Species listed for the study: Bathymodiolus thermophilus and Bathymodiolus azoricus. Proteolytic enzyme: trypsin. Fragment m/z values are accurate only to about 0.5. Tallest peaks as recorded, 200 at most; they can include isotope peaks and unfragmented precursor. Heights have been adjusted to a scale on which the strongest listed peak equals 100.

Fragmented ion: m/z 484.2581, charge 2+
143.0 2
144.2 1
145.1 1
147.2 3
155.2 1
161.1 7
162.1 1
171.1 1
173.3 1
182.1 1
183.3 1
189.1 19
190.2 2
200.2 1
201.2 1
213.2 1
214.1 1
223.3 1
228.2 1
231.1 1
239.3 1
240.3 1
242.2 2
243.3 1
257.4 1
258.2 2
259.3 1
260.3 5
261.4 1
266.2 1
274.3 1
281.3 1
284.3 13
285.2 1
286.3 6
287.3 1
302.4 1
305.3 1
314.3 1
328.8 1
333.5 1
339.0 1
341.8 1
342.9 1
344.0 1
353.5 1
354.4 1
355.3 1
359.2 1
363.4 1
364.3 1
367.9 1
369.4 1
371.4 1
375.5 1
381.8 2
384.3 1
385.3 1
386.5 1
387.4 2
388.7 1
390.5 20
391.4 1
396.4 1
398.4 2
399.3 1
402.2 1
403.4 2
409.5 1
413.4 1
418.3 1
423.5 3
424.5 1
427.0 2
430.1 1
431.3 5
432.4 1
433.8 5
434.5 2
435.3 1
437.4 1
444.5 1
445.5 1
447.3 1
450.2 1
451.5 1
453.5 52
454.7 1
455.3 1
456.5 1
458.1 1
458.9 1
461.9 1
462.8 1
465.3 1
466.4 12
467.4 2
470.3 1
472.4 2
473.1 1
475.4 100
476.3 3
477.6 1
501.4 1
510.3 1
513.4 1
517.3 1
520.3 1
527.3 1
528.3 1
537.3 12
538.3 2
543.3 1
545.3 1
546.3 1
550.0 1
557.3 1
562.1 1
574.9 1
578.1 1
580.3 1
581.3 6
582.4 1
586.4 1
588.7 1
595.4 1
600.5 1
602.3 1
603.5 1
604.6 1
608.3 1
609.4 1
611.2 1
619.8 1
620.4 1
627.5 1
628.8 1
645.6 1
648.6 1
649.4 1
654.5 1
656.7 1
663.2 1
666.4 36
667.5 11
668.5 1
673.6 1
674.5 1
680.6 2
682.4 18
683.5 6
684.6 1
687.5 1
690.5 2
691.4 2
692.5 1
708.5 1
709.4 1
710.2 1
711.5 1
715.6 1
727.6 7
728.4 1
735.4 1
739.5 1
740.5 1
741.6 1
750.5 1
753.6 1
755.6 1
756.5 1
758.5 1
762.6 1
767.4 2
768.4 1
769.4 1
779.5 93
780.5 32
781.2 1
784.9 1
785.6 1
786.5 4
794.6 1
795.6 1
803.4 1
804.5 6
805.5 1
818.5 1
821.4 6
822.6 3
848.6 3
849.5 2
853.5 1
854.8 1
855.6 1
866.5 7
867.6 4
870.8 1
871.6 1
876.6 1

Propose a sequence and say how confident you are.
TSLENYLK, secure

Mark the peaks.
147.2 → y(1)
161.1 → a(2)
189.1 → b(2)
242.2 → y(2)-H2O
260.3 → y(2)
284.3 → b(3)-H2O
390.5 → y(6)²⁺
431.3 → b(4)
432.4 → b(4) isotope
433.8 → y(7)²⁺
475.4 → precursor-H2O²⁺
537.3 → y(4)
538.3 → y(4) isotope
666.4 → y(5)
667.5 → y(5) isotope
691.4 → b(6)-NH3
692.5 → b(6)-NH3 isotope
779.5 → y(6)
780.5 → y(6) isotope
804.5 → b(7)-NH3
805.5 → b(7)-NH3 isotope
821.4 → b(7)
822.6 → b(7) isotope
848.6 → y(7)-H2O
849.5 → y(7)-H2O isotope
866.5 → y(7)
867.6 → y(7) isotope

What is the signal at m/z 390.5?
Peak at m/z 390.5, assigned y(6)²⁺: the last 6 residues (LENYLK), charge 2+.

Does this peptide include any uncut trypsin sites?
Count: 0.

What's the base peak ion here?
m/z 475.4 is precursor-H2O²⁺: the whole peptide after loss of water.

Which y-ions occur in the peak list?
y1, y2, y4, y5, y6 and y7.